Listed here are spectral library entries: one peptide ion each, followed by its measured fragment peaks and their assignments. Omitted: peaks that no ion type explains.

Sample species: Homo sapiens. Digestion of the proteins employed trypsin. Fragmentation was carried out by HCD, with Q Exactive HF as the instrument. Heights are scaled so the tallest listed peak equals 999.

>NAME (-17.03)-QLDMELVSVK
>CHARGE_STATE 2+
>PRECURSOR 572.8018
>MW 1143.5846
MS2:
129.102 594 "y1-H2O"
130.086 318 "y1-NH3"
147.113 865 "y1"
197.128 420 "a2"
225.124 228 "b2"
333.213 999 "y3"
340.150 568 "b3"
376.118 229 "int. DME"
432.281 455 "y4"
471.190 225 "b4"
545.366 670 "y5"
600.233 290 "b5"
674.410 817 "y6"
920.483 246 "y8"
Assignment confidence: 0.99